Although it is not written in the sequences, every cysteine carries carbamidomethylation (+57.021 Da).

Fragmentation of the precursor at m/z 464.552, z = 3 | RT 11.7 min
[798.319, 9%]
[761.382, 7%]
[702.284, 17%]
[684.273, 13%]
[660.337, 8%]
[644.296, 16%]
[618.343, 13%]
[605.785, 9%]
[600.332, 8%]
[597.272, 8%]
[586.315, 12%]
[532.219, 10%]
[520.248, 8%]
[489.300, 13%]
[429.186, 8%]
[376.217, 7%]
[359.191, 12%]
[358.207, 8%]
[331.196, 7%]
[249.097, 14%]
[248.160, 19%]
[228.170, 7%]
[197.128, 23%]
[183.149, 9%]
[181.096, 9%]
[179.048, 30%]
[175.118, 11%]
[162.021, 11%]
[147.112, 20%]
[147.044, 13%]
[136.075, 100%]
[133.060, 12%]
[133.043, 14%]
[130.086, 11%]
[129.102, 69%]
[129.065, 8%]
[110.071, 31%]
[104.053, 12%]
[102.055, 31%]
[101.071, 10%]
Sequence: YQHESEELQTK
Confidence: 99%
Also possible: none found
Modified residues: none
Backbone bonds with an ion: 6 of 10
Protein match: Major antigen-like (LOC116302483, A0A6P8IMP2)
Measured neutral mass: 1390.634 Da
Order not shown by the fragments: Y1-H3, E4-E6
Assigned peaks:
[798.319, 9%] n/a
[761.382, 7%] n/a
[702.284, 17%] n/a
[684.273, 13%] n/a
[660.337, 8%] n/a
[644.296, 16%] n/a
[618.343, 13%] y5
[605.785, 9%] y10-18^2+
[600.332, 8%] y5-18
[597.272, 8%] n/a
[586.315, 12%] n/a
[532.219, 10%] n/a
[520.248, 8%] n/a
[489.300, 13%] y4
[429.186, 8%] b3
[376.217, 7%] y3
[359.191, 12%] y3-17
[358.207, 8%] y3-18
[331.196, 7%] n/a
[249.097, 14%] n/a
[248.160, 19%] y2
[228.170, 7%] n/a
[197.128, 23%] n/a
[183.149, 9%] n/a
[181.096, 9%] n/a
[179.048, 30%] n/a
[175.118, 11%] n/a
[162.021, 11%] n/a
[147.112, 20%] y1
[147.044, 13%] n/a
[136.075, 100%] imm(Y)
[133.060, 12%] n/a
[133.043, 14%] n/a
[130.086, 11%] y1-17
[129.102, 69%] y1-18
[129.065, 8%] n/a
[110.071, 31%] imm(H)
[104.053, 12%] n/a
[102.055, 31%] imm(E)
[101.071, 10%] imm(Q)

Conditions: Organism(s): Actinia fragacea. Conditions of this sample: extract: SDT buffer protein extract, trypsin digest. The protease here was trypsin. Acquisition: HCD on Q Exactive HF.